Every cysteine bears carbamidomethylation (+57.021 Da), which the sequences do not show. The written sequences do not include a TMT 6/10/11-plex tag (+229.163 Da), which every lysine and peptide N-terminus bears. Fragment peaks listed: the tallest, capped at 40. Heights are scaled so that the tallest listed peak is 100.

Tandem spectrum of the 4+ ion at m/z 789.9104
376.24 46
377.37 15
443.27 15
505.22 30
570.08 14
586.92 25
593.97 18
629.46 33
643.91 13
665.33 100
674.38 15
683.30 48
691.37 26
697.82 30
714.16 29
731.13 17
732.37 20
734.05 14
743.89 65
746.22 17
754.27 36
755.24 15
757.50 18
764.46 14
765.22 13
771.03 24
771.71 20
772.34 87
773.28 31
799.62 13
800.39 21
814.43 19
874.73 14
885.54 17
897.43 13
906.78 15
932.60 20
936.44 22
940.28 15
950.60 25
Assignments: no assignments
Candidate: unidentified

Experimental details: The sample was obtained from Homo sapiens. Recorded for this sample: material: cells (streptavidin-enriched proximity-labeled proteins); genotype: doxycycline-inducible AT1R-APEX overexpression; extract: biotin-streptavidin enrichment; method: TMT multiplexed labeling, Orbitrap. enzyme=trypsin. Precursor fragmentation: CID. Fragment m/z values are accurate only to about 0.5.